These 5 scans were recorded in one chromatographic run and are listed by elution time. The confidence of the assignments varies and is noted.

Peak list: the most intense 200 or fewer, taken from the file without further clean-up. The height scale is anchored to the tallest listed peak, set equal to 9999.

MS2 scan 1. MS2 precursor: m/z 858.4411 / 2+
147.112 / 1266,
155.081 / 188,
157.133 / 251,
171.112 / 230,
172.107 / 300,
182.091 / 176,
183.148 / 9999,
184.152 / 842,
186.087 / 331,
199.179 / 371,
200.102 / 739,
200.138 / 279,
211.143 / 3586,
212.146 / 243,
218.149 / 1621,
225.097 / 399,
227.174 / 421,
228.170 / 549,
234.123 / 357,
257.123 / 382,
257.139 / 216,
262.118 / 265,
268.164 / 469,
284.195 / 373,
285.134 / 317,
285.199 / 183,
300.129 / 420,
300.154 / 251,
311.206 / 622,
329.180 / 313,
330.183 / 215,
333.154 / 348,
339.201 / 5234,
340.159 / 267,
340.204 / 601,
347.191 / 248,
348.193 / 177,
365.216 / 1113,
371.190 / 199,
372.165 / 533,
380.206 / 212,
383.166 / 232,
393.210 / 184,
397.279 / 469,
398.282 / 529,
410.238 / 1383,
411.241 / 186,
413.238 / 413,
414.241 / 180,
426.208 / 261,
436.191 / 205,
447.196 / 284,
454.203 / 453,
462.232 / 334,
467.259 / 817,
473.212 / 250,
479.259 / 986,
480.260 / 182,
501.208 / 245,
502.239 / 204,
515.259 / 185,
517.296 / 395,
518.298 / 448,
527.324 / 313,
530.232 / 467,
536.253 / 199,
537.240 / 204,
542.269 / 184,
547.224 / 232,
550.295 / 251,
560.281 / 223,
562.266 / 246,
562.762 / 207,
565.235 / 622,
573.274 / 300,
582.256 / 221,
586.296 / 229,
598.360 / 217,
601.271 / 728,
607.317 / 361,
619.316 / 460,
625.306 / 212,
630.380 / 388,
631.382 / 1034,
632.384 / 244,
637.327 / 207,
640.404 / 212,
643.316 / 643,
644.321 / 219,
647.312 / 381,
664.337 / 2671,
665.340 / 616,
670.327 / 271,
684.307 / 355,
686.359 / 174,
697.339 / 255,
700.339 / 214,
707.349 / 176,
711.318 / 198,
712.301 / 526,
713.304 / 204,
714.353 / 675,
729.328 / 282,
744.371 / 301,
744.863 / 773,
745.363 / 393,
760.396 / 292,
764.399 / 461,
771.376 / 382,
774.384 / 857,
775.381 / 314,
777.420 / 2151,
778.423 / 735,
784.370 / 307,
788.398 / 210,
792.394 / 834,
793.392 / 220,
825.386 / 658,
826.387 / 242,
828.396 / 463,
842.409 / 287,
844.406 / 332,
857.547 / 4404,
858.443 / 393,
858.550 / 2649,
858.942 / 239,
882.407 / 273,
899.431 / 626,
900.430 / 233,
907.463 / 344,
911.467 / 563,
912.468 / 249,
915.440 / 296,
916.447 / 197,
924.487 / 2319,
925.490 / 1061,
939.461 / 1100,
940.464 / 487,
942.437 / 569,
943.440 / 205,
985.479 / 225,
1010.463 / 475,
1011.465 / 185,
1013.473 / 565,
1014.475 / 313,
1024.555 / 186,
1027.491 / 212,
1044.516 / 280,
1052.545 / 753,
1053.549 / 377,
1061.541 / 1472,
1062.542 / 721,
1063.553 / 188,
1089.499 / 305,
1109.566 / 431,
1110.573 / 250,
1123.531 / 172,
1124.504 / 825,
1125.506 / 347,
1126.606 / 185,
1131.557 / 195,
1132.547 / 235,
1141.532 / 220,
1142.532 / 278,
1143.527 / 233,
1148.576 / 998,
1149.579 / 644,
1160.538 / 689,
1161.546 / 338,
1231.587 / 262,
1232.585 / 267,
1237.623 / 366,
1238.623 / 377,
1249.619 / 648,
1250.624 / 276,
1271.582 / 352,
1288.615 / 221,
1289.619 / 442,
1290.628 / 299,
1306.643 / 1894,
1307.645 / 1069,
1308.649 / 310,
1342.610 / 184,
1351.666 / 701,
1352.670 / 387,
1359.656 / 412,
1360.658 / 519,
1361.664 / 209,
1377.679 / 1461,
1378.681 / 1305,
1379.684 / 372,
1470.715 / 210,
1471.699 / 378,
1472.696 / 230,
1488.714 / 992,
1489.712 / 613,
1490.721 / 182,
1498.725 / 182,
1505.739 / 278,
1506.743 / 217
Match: (+26)-ALQAGTSHFLGQNFAK (very likely)
Precursor error: -6.7 ppm
Matched intensity: 65%
Cleavages seen: 14 of 15
From protein: Proline--tRNA ligase (proS, A5FA31)
Taxon: Flavobacterium johnsoniae
Annotation: a2 (183.148), b3 (339.201), b2 (211.143), y6 (664.337), y8 (924.487), y7 (777.420), y12 (1306.643), y2 (218.149), y9 (1061.541), y13 (1377.679), b4 (410.238), y13 13C (1378.681), y1 (147.112), y3 (365.216), b9 (939.461), y12 13C (1307.645), y8 13C (925.490), y10 (1148.576), y14-NH3 (1488.714), y4 (479.259), b8-H2O (774.384), a2 13C (184.152), b8 (792.394), b5 (467.259), y14-NH3 2+ (744.863), b10 (1052.545), internal QA (200.102), y7 13C (778.423), y9 13C (1062.542), b13 (1351.666), y11 (1249.619), y10 13C (1149.579), a3 (311.206), y6 13C (665.340), y14-NH3 13C (1489.712), b3 13C (340.204), a9 (911.467), internal SHF (372.165), y13-NH3 (1360.658), b9 13C (940.464), a8 (764.399), b12 2+ (619.316), y12-NH3 (1289.619), b11 (1109.566), internal GQN (300.129), internal SH (225.097), y14-NH3 2+ 13C (745.363), prec 2+ (858.443), b13 13C (1352.670), internal QAG (257.123), y6-NH3 (647.312), b10 13C (1053.549), b12 13C (1238.623), y13 13C2 (1379.684), b12 (1237.623), y5 (607.317), internal NF-CO (234.123), internal NFA (333.154), y8-NH3 (907.463), y4-NH3 (462.232), internal GQ (186.087), internal HF (285.134), b8-H2O 13C (775.381), y12 13C2 (1308.649), y14-H2O 2+ (744.371), internal QA-CO (172.107), y12-NH3 13C (1290.628), y7-NH3 (760.396), internal GQNF (447.196), y9-NH3 (1044.516), y2-H2O (200.138), y14 (1505.739), y11 13C (1250.624), internal NF (262.118), b6-H2O (550.295), internal TSHF (473.212), b11 13C (1110.573), a9 13C (912.468), b2 13C (212.146), prec 2+ 13C (858.942), internal GTSH (383.166), internal LG (171.112), b8 13C (793.392), y14 13C (1506.743), internal HF-CO (257.139), y13-NH3 13C (1361.664), b7-H2O (637.327), y10-NH3 (1131.557), y9 13C2 (1063.553), a10 (1024.555), b4 13C (411.241), b4-NH3 (393.210), b14 (1498.725), y14-NH3 13C2 (1490.721), y4 13C (480.260)

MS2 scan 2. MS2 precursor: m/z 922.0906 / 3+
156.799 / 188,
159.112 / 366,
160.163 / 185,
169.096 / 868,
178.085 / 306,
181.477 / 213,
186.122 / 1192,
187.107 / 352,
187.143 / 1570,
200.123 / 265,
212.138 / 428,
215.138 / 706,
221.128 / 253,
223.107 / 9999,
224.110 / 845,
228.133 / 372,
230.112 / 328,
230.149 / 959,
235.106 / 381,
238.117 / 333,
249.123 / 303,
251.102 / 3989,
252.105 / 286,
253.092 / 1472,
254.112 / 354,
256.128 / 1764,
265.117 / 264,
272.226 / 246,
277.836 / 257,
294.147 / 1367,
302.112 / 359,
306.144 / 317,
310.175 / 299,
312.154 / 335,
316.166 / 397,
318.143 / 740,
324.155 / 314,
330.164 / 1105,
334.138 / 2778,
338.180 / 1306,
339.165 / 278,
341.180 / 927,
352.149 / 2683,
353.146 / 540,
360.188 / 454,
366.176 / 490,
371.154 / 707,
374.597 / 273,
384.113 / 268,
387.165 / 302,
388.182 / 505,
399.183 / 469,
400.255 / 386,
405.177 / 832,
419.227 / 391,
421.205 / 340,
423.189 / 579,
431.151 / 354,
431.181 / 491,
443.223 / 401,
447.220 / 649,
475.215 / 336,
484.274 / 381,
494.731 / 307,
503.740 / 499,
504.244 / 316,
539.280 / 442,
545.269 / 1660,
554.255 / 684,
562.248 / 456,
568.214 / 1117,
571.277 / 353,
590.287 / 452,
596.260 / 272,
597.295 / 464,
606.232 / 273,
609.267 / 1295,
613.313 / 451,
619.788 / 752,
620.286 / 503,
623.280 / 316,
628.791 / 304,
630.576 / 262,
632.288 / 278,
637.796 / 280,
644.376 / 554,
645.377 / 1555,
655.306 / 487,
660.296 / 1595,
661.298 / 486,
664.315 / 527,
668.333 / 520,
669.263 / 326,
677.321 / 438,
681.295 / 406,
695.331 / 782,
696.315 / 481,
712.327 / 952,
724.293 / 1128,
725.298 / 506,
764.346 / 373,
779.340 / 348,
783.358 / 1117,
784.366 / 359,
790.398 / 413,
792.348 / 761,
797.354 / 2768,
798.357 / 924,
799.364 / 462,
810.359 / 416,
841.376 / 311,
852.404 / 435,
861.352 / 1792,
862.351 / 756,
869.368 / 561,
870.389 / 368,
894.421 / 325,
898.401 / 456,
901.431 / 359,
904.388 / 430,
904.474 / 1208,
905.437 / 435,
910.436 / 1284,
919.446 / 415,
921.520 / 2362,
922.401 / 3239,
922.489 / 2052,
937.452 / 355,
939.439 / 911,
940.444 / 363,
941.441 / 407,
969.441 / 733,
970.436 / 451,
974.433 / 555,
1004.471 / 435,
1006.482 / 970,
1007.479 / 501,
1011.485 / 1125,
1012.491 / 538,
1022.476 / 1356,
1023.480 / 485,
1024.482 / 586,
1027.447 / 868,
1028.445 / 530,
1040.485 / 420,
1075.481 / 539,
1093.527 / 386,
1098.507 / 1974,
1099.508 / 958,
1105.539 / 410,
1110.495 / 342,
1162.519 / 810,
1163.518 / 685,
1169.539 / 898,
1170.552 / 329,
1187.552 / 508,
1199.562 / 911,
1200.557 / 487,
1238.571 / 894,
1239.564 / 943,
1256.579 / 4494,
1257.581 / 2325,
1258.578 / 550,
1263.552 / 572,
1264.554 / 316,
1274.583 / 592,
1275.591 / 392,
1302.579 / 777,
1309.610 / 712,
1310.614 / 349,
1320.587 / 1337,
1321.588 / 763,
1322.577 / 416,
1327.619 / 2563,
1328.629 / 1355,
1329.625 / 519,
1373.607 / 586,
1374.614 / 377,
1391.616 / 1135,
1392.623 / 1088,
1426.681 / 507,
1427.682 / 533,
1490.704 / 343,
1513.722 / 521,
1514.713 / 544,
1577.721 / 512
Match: SYTLDSK(cam)STFSVAGTSTLHDWEM(ox)K (likely)
Annotation: a2 (223.107), b11-H2O (1256.579), b2 (251.102), b3-H2O (334.138), y6-CH4SO (797.354), b3 (352.149), y12-CH4SO (1327.619), b11-H2O 13C (1257.581), y6 (861.352), y4-CH4SO (545.269), y5-CH4SO (660.296), internal TL-CO (187.143), internal HD (253.092), y2 (294.147), b9-H2O (1022.476), y12-CH4SO 13C (1328.629), y11 (1320.587), y4 (609.267), y7-CH4SO (910.436), y12 (1391.616), y5 (724.293), y8-CH4SO (1011.485), internal HDWE (568.214), internal TLD (330.164), y12 13C (1392.623), y2-CH4SO (230.149), y6-CH4SO 13C (798.357), b8 (939.439), y10-CH4SO (1199.562), b10-H2O (1169.539), internal SV-H2O (169.096), a2 13C (224.110), y3-H2O (405.177), y9 (1162.519), y11-H2O (1302.579), y11 13C (1321.588), y6 13C (862.351), internal TL (215.138), y9 13C (1163.518), b4-H2O (447.220), b11 (1274.583), b9-H2O 13C2 (1024.482), y12-H2O (1373.607), y3 (423.189), y10 (1263.552), y7 (974.433), b11-H2O 13C2 (1258.578), y14-CH4SO 13C (1514.713), y8 (1075.481), a9 (1012.491), b13-H2O 13C (1427.682), y12-CH4SO 2+ (664.315), y14-CH4SO (1513.722), y12-CH4SO 13C2 (1329.625), y14 (1577.721), b10 (1187.552), b13-H2O (1426.681), y5 13C (725.298), internal DSK(cam) (388.182), y6 2+ (431.181), internal LHD (366.176), y10-CH4SO 13C (1200.557), y5-CH4SO 13C (661.298), b9-H2O 13C (1023.480), y12 2+ (696.315), y6-CH4SO 2+ (399.183), y6-CH4SO 13C2 (799.364), b5-H2O (562.248), internal SK(cam)S (360.188), b7 (852.404), b9 (1040.485), b8 13C2 (941.441), b11 13C (1275.591), internal FS (235.106), y12-H2O 13C (1374.614), internal VAG (228.133), internal SV-CO (159.112), b8 13C (940.444), internal DW (302.112), internal DWE (431.151), internal SV (187.107), internal DSK(cam)S (475.215), internal TLD-H2O (312.154), b10-H2O 13C (1170.552), internal AGT (230.112), y10-H2O 2+ (623.280), y10 13C (1264.554), a3 (324.155), b11-H2O 2+ (628.791), internal TF (249.123), b2 13C (252.105), b11 2+ (637.796), y10 2+ (632.288), internal YT (265.117), internal TF-CO (221.128)

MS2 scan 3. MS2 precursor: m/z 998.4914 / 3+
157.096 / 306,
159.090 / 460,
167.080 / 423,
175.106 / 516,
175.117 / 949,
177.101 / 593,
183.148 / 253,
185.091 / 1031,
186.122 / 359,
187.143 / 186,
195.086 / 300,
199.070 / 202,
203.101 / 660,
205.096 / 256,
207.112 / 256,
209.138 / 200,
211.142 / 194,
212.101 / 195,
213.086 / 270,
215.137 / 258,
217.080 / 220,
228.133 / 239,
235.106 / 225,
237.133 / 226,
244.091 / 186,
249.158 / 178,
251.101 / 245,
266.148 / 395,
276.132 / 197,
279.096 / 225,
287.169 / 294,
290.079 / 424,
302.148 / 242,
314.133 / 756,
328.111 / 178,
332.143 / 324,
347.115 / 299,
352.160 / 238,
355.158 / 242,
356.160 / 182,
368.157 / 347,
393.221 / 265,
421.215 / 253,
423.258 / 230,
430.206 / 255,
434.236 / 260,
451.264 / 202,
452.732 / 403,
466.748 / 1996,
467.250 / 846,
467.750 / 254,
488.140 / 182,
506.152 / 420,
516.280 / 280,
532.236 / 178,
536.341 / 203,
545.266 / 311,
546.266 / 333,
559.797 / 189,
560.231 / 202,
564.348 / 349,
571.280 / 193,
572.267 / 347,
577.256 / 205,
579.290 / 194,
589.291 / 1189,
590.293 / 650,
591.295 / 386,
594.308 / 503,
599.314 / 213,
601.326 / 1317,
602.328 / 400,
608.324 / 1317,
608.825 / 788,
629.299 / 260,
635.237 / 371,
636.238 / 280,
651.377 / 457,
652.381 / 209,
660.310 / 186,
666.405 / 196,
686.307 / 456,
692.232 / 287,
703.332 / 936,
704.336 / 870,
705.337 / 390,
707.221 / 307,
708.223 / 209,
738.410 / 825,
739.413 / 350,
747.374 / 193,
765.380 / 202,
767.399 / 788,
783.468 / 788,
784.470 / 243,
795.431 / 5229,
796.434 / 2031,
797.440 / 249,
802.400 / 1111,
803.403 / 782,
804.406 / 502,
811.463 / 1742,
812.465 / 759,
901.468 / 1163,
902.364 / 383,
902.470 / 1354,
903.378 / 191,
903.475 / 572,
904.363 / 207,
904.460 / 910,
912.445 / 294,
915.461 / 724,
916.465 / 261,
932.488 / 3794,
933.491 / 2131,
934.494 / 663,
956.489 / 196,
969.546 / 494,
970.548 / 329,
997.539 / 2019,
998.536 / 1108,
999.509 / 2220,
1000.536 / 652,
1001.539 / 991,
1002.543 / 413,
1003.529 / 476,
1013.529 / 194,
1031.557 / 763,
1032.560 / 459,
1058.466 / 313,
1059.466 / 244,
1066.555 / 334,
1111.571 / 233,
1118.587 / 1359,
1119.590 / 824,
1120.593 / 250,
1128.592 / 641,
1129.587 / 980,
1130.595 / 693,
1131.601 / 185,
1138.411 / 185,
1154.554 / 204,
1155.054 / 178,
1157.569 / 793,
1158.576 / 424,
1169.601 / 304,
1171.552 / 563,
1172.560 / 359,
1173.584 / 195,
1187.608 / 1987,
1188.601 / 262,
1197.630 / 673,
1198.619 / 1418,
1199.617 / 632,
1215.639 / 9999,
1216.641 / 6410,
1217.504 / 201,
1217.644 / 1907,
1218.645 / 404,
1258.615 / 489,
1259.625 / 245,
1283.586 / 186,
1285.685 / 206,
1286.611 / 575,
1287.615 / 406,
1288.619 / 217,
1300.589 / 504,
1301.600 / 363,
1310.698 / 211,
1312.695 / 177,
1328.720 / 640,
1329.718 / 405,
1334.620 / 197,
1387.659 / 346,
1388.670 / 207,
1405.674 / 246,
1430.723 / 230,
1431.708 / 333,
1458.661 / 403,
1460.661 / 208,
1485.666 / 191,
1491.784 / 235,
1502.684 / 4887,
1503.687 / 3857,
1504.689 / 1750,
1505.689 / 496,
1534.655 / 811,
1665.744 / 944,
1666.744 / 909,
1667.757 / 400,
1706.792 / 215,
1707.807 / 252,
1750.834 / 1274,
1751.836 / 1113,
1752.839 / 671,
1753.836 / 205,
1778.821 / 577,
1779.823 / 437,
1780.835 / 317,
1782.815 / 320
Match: TTEIRPIWC(cam)ETDYLPSVHGSSLFTR(me2) (likely)
Annotation: y11 (1215.639), y11 13C (1216.641), y7 (795.431), b12 (1502.684), b12 13C (1503.687), y8 (932.488), y8 13C (933.491), y7 13C (796.434), y8 2+ (466.748), y11 13C2 (1217.644), b12 13C2 (1504.689), b7 (811.463), y11-NH3 (1198.619), y10 (1118.587), b5 (601.326), y11 2+ (608.324), a14 (1750.834), a14 13C (1751.836), b2-H2O (185.091), b13 (1665.744), b13 13C (1666.744), y8 2+ 13C (467.250), y6 (738.410), y10 13C (1119.590), b9 (1157.569), y11 2+ 13C (608.825), a7 (783.468), y9 (1031.557), b7 13C (812.465), b3-H2O (314.133), y8-NH3 (915.461), y11-H2O (1197.630), a14 13C2 (1752.839), y8 13C2 (934.494), b2 (203.101), y12 (1328.720), y11-NH3 13C (1199.617), b14 (1778.821), b10 (1286.611), a2 (175.106), b12 13C3 (1505.689), a10 (1258.615), imm W (159.090), y9 13C (1032.560), y5 (651.377), b14 13C (1779.823), internal C(cam)E (290.079), b9 13C (1158.576), internal C(cam)ETD (506.152), b10 13C (1287.615), y12 13C (1329.718), y11 13C3 (1218.645), b5 13C (602.328), b13 13C2 (1667.757), y1-NH3 (186.122), y6 13C (739.413), y4 (564.348), b11 (1387.659), b3 (332.143), b14 13C2 (1780.835), internal HG (195.086), internal WC(cam) (347.115), y2-NH3 (287.169), y9 2+ (516.280), y8-NH3 13C (916.465), y3-NH3 (434.236), y8 2+ 13C2 (467.750), internal PI-CO (183.148), internal PSVH (421.215), y10 13C2 (1120.593), y7 13C2 (797.440), a10 13C (1259.625), internal DY-CO (251.101), a7 13C (784.470), y13 (1491.784), internal VH (237.133), internal DY (279.096), internal TD (217.080), b10 13C2 (1288.619), y11-H2O 2+ (599.314), y5 13C (652.381), b11 13C (1388.670), a14 13C3 (1753.836), internal TD-H2O (199.070), y3 (451.264), internal VH-CO (209.138), internal PI (211.142), b9 2+ (579.290), b12-NH3 (1485.666), y10 2+ (559.797)

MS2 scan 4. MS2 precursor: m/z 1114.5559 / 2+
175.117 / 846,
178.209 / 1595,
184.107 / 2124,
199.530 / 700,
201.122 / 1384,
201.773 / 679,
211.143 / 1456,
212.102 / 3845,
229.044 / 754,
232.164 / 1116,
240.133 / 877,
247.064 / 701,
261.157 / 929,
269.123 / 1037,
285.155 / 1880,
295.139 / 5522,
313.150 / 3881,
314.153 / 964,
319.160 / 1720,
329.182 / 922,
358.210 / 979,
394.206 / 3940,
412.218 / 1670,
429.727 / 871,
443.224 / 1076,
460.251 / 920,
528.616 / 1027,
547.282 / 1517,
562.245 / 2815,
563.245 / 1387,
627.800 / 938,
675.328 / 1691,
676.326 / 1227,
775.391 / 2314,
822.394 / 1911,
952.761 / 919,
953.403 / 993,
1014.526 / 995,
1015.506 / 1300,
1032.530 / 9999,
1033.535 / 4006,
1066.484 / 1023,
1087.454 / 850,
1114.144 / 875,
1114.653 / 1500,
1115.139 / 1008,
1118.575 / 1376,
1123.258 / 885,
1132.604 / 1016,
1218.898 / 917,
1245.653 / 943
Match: (+26)-NATVETGANVNVPLFINEGDK (toss-up)
Annotation: y9 (1032.530), b3-H2O (295.139), y9 13C (1033.535), b4-H2O (394.206), b3 (313.150), b2 (212.102), y5 (562.245), a2 (184.107), y7 (822.394), a3 (285.155), y3 (319.160), y6 (675.328), b4 (412.218), internal PL (211.143), y5 13C (563.245), internal TV (201.122), y9-NH3 (1015.506), y6 13C (676.326), y9-H2O (1014.526), internal PLF (358.210), b3 13C (314.153), y11 (1245.653), internal LF (261.157)

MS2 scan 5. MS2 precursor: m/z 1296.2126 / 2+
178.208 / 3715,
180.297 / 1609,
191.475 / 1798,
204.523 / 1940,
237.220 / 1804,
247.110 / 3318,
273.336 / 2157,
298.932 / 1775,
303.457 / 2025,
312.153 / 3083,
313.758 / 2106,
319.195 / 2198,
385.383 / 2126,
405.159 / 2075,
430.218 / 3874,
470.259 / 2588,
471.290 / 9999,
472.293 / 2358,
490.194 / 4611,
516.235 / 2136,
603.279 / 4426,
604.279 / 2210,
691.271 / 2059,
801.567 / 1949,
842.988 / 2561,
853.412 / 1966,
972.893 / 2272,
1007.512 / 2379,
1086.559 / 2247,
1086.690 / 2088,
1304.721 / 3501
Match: M(ox)VDQLLVAILSN(deam)GHVLLEGVPGVAK via the M+2 peak (toss-up)
Annotation: y5 (471.290), b4 (490.194), b5 (603.279), b2 (247.110), internal DQLL (470.259), y5 13C (472.293), b5 13C (604.279)

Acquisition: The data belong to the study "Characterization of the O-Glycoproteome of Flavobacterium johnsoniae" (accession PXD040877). Species: Flavobacterium johnsoniae UW101. The sample: strain: UW101; material: soluble fraction; extract: SDS-PAGE gel bands, trypsin digest. The protease here was trypsin. Spectra from Orbitrap Fusion Lumos.